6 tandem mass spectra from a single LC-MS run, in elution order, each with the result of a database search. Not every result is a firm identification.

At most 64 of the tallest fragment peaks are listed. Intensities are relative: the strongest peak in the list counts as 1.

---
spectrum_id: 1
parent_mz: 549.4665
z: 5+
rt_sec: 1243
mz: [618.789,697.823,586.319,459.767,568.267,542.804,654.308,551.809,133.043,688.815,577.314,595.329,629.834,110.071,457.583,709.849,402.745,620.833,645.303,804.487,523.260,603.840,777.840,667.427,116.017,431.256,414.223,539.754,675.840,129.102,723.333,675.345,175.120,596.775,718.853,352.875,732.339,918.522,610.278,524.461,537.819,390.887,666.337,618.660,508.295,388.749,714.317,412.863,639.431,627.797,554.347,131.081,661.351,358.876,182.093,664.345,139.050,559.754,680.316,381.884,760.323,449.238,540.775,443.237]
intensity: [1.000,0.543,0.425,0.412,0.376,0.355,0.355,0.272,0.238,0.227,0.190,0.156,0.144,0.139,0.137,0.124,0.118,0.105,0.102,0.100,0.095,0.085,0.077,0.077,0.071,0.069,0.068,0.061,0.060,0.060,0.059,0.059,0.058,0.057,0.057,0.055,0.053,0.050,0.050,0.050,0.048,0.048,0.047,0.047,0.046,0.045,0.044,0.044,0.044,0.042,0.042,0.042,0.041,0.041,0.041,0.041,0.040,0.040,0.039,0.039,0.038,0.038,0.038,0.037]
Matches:
#1 RVLGQLHGGPSSC(+57.02)SATGT(-18.01)NRSDQYGR - tentative, 45%
#2 RVLGQLHGGPSSC(+57.02)SATGTNRS(-18.01)DQYGR - doubtful, 25%
#3 RVLGQLHGGPSSC(+57.02)SATGTNRSD(-18.01)QYGR - doubtful, 20%
Positional isomers that this scan does not fully resolve.
Peak identities, assuming the first: {"618.789": "y(11)++", "697.823": "y(13)++", "586.319": "b(12)-H2O++", "459.767": "b(9)++", "568.267": "y(10)++", "542.804": "b(11)-H2O++", "654.308": "y(12)++", "551.809": "b(11)++", "133.043": "imm(C(cam))", "688.815": "y(13)-H2O++", "595.329": "b(12)++", "110.071": "imm(H)", "709.849": "b(14)-H2O++", "402.745": "b(7)++", "645.303": "y(12)-H2O++", "804.487": "b(7)", "523.260": "y(4)", "777.840": "y(14)++", "667.427": "b(6)", "431.256": "b(8)++", "539.754": "y(9)++", "675.345": "b(13)++", "175.120": "y(1)", "718.853": "b(14)++", "918.522": "b(9)", "610.278": "y(11)-NH3++", "666.337": "b(13)-H2O++", "508.295": "b(10)++", "412.863": "y(11)+++", "639.431": "a(6)", "554.347": "b(5)", "559.754": "y(10)-NH3++"}

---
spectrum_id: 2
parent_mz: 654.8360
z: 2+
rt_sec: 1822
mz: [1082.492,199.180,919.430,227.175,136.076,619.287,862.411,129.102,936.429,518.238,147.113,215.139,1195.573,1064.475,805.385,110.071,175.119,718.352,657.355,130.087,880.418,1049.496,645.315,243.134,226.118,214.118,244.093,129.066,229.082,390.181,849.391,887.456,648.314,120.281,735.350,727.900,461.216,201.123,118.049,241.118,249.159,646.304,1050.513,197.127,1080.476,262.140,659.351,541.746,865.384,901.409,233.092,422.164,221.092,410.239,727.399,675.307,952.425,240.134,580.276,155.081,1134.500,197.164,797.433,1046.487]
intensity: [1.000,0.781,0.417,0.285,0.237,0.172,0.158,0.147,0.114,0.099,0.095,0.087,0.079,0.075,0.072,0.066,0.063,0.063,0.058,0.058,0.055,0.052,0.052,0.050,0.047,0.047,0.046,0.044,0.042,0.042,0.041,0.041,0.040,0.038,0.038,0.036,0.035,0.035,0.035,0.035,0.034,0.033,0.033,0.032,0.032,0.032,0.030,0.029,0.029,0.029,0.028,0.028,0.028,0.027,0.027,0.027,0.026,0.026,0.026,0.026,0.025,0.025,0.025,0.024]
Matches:
#1 IIYGGSVTGAT(-18.01)C(+57.02)K - fairly confident, 90%
Mass error: +2.3 ppm; Explained intensity: 70%; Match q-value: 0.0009
Peak identities: {"1082.492": "y(11)", "199.180": "a(2)", "919.430": "y(10)", "227.175": "b(2)", "136.076": "imm(Y)", "619.287": "y(6)", "862.411": "y(9)", "129.102": "y(1)-H2O", "518.238": "y(5)", "147.113": "y(1)", "1195.573": "y(12)", "1064.475": "y(11)-H2O", "805.385": "y(8)", "718.352": "y(7)", "130.087": "y(1)-NH3", "129.066": "internal-GA", "390.181": "y(3)", "461.216": "y(4)", "201.123": "internal-VT", "541.746": "y(11)++", "221.092": "internal-YG", "155.081": "internal-AT(-18.01)"}

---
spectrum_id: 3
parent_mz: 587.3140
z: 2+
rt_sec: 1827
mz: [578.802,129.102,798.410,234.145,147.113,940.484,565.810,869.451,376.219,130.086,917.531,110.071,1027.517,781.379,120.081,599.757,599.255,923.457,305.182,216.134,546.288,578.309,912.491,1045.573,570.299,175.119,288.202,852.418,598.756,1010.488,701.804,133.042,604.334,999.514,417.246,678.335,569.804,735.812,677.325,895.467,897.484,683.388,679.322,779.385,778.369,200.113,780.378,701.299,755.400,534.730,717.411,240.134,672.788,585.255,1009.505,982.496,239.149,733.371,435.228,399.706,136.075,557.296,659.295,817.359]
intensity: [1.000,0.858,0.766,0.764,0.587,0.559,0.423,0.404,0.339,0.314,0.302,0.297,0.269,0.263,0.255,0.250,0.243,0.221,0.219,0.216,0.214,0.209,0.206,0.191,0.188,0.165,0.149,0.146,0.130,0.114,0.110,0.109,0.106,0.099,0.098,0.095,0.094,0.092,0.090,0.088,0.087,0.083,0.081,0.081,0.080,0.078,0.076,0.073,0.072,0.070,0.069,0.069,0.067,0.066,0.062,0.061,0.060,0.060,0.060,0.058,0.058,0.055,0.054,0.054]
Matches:
#1 (+43.01)-RLQELDAASK - fairly confident, 85%
Mass error: -1.3 ppm; Explained intensity: 63%; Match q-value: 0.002
Peak identities: {"578.802": "precursor-NH3++", "129.102": "y(1)-H2O", "798.410": "b(6)", "234.145": "y(2)", "147.113": "y(1)", "940.484": "b(8)", "869.451": "b(7)", "376.219": "y(4)", "130.086": "y(1)-NH3", "1027.517": "b(9)", "781.379": "b(6)-NH3", "923.457": "b(8)-NH3", "305.182": "y(3)", "216.134": "y(2)-H2O", "578.309": "precursor-H2O++", "912.491": "a(8)", "570.299": "b(4)", "852.418": "b(7)-NH3", "1010.488": "b(9)-NH3", "604.334": "y(6)", "683.388": "b(5)", "200.113": "b(1)", "1009.505": "b(9)-H2O", "733.371": "y(7)", "435.228": "b(7)++", "399.706": "b(6)++"}

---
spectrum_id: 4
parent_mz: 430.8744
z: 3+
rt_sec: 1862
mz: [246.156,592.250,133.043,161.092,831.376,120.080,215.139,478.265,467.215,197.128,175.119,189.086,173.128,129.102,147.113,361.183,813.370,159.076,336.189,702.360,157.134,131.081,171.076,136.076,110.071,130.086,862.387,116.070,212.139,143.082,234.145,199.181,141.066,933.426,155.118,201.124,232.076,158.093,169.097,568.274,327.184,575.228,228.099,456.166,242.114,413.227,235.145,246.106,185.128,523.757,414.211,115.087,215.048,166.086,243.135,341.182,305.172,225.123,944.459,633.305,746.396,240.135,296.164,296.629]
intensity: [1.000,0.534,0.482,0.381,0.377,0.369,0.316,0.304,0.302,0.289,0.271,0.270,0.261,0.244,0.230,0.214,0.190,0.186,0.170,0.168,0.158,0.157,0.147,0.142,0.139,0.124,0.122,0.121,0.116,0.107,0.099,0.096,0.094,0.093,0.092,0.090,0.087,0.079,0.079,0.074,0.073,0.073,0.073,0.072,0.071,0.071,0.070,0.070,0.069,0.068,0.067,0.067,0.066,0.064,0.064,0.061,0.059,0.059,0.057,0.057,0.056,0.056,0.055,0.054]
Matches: not identified

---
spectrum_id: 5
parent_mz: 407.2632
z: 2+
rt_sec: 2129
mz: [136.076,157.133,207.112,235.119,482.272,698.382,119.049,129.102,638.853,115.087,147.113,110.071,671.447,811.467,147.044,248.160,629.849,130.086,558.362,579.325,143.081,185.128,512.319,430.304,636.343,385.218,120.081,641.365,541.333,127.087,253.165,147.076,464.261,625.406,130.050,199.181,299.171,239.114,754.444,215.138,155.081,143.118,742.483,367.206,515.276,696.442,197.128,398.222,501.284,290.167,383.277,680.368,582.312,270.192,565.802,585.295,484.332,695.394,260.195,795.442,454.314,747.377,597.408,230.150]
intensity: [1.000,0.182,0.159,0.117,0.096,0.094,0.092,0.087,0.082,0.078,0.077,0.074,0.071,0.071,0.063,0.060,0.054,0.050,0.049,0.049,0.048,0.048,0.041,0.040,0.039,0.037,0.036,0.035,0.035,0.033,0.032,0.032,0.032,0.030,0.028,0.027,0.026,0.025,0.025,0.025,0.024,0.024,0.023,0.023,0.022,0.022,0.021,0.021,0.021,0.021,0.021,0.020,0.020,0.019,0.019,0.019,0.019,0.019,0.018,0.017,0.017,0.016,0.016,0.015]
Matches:
#1 AAIQGLLK - fairly confident, 90%
Mass error: -0.2 ppm; Explained intensity: 15%; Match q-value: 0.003
Peak identities: {"129.102": "y(1)-H2O", "115.087": "a(2)", "147.113": "y(1)", "671.447": "y(6)", "130.086": "y(1)-NH3", "558.362": "y(5)", "143.081": "b(2)", "430.304": "y(4)", "541.333": "y(5)-NH3", "742.483": "y(7)", "260.195": "y(2)"}

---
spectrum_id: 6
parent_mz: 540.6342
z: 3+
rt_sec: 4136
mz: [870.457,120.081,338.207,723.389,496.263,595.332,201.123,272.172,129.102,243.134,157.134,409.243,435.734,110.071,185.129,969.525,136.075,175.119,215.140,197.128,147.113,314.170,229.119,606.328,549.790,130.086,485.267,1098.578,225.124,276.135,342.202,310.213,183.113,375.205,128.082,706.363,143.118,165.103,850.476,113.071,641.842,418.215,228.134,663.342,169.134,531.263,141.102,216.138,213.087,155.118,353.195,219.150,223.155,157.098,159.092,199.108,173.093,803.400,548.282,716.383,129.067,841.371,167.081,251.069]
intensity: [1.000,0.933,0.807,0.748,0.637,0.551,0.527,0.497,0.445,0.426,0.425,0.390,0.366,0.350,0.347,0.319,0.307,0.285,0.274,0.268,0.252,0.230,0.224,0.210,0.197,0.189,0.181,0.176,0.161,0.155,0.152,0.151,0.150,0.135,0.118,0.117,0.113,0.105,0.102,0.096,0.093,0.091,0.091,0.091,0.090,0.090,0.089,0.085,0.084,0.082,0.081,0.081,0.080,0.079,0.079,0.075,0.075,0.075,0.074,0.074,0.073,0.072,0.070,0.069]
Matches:
#1 (-18.01)-ELLALEVFQVSHPR - leaning, 75%
Peak identities: {"870.457": "y(7)", "120.081": "imm(F)", "338.207": "b(3)", "723.389": "y(6)", "496.263": "y(4)", "595.332": "y(5)", "201.123": "internal-EV-CO", "272.172": "y(2)", "243.134": "internal-LE", "157.134": "internal-LA-CO", "409.243": "b(4)", "435.734": "y(7)++", "110.071": "imm(H)", "185.129": "internal-LA", "969.525": "y(8)", "175.119": "y(1)", "215.140": "internal-LE-CO", "197.128": "a(2)", "314.170": "internal-ALE", "229.119": "internal-EV", "606.328": "y(10)++", "549.790": "y(9)++", "485.267": "y(8)++", "1098.578": "y(9)", "225.124": "b(2)", "276.135": "internal-FQ", "342.202": "internal-LEV", "310.213": "a(3)", "375.205": "internal-VFQ", "706.363": "y(6)-NH3", "641.842": "y(11)++", "228.134": "internal-QV", "353.195": "y(6)-H2O++"}

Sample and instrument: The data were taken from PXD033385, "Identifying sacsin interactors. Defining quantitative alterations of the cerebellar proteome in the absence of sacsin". Species listed for the study: Homo sapiens and Mus musculus. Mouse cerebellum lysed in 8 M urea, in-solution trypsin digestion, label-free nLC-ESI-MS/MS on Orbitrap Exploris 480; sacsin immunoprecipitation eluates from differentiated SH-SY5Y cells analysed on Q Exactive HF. Recorded for this sample: strain: C57BL/6; material: cerebellum; genotype: Sacs knockout; extract: whole tissue lysate (8 M urea); method: Orbitrap Exploris 480. The enzyme used for digestion was trypsin. MS/MS fragmentation: HCD.